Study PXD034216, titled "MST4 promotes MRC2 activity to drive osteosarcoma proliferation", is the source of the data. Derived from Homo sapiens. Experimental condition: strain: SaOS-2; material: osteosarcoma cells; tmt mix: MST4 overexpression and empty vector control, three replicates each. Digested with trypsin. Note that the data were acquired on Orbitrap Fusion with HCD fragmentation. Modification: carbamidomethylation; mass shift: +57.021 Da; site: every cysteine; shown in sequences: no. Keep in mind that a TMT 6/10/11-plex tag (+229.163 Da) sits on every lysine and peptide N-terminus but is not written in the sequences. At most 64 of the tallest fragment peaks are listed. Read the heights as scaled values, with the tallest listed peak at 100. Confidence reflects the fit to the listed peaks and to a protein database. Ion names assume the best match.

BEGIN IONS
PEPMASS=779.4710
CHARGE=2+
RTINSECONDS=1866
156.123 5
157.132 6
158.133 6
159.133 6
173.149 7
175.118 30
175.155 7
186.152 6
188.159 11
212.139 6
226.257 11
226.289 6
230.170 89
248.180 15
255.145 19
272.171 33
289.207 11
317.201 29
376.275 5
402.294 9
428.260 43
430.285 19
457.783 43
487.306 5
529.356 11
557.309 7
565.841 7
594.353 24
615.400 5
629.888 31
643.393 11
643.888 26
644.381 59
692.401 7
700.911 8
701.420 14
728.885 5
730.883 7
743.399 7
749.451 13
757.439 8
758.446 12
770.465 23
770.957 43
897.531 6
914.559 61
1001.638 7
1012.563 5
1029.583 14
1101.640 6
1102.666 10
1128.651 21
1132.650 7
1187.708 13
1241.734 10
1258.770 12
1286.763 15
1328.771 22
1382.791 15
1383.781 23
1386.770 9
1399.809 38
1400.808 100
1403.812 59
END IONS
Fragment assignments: y1 at 175.118, y2 at 272.171, y4 at 428.260, y5 at 557.309, y6 at 914.559, y6++ at 457.783, y7 at 1029.583, y8 at 1128.651, y9 at 1241.734, b1 at 317.201, b2 at 430.285, b3 at 529.356, b4 at 644.381, b5 at 1001.638, b6++ at 565.841, b7 at 1187.708, b7++ at 594.353, b8 at 1286.763, b8++ at 643.888, y2-NH3 at 255.145, y6-NH3 at 897.531, y7-NH3 at 1012.563, a1 at 289.207, a2 at 402.294, a8 at 1258.770, precursor-H2O++ at 770.465, precursor-NH3++ at 770.957, internal KE at 487.306, internal KEGV at 643.393, tag ion at 230.170
Likeliest peptide: SIVDKEGVPR - 99%
Calculated monoisotopic mass: 1556.9292 Da | Precursor mass error: -1.1 ppm | Explained intensity: 58% | Bond coverage: 9 of 9 | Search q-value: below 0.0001 | Observed mass: 1556.927 Da | Order not shown by the fragments: none